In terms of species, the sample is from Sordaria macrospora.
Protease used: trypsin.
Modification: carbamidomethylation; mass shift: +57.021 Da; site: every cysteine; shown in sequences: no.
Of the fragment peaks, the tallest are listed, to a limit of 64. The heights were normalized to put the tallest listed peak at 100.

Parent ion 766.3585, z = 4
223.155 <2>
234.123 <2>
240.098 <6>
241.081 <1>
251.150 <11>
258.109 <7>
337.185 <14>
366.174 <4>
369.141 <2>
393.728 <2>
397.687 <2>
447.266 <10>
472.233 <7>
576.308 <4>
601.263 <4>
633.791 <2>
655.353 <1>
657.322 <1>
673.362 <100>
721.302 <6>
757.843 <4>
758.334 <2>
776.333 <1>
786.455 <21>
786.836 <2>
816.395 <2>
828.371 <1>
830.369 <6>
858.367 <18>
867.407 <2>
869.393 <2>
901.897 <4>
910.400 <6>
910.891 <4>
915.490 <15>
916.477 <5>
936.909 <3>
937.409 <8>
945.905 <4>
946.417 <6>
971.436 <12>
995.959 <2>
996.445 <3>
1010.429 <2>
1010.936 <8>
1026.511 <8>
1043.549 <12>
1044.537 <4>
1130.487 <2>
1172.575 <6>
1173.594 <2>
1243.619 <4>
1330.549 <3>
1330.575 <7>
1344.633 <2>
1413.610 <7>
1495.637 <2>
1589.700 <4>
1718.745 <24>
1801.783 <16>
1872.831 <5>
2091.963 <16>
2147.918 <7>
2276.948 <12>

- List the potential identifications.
  #1 LHDHAM(ox)HITEETTGETAEQELPEGSKR 99%

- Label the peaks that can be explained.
  673.362 y6+
1718.745 b15+
786.455 y7+
858.367 b7+
1801.783 b16-H2O+
2091.963 y19+
915.490 y8+
337.185 y6++
1043.549 y9+
2276.948 b20+
971.436 b8+
251.150 b2+
447.266 y4+
1026.511 y9-NH3+
258.109 int(EQ)
1413.610 b12-H2O+
1330.575 b11+
2147.918 b19+
1172.575 y10+
830.369 a7+
910.400 b16++
721.302 b6+
240.098 int(EQ-H2O)
1872.831 b17-H2O+
1589.700 b14+
757.843 b13-H2O++
1243.619 y11+
945.905 b17++
601.263 b10++
576.308 y5+
366.174 b3+
936.909 b17-H2O++
1010.429 b18++
995.959 y18++
393.728 y7++
223.155 a2+
1130.487 b20-NH3++
816.395 y15++
655.353 y6-H2O+

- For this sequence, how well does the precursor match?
  Compared with the calculated m/z (766.3585), the error amounts to +0.1 ppm.